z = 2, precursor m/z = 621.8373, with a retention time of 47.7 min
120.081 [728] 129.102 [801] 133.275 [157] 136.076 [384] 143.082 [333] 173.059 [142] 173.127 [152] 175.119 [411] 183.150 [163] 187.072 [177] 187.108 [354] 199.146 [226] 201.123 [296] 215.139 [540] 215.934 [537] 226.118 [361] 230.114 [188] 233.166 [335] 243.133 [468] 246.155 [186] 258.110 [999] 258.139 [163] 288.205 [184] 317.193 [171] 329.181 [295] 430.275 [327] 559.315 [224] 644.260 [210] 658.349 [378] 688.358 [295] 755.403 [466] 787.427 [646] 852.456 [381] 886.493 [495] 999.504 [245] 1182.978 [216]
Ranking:
1) AADVVVEEIRAA (confidence 99%)
Molecular formula: C53H91N15O19 | Calculated monoisotopic mass: 1241.6616 Da | Precursor mass error: -1.2 ppm | Share of listed intensity explained: 29% | Backbone bonds with an ion: 8 of 11 | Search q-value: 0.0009 | Neutral mass: 1241.660 Da | Termini: one end was not made by the enzyme | Residues the ladder does not order: R10-A12
Labelled peaks:
120.081 [728][none] 129.102 [801][none] 133.275 [157][none] 136.076 [384][none] 143.082 [333][b2] 173.059 [142][none] 173.127 [152][none] 175.119 [411][none] 183.150 [163][none] 187.072 [177][none] 187.108 [354][none] 199.146 [226][none] 201.123 [296][none] 215.139 [540][none] 215.934 [537][none] 226.118 [361][none] 230.114 [188][a3] 233.166 [335][none] 243.133 [468][none] 246.155 [186][none] 258.110 [999][b3] 258.139 [163][none] 288.205 [184][none] 317.193 [171][y3] 329.181 [295][none] 430.275 [327][y4] 559.315 [224][y5] 644.260 [210][none] 658.349 [378][none] 688.358 [295][y6] 755.403 [466][none] 787.427 [646][y7] 852.456 [381][none] 886.493 [495][y8] 999.504 [245][none] 1182.978 [216][none]

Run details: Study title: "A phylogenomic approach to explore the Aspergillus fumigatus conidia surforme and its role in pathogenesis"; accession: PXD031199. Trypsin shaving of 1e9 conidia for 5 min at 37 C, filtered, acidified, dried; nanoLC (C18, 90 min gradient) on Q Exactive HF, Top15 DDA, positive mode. Recorded for this sample: material: conidial surface peptides (trypsin shaving); medium: potato dextrose agar. Cleavage enzyme: trypsin. Instrument used: Q Exactive HF.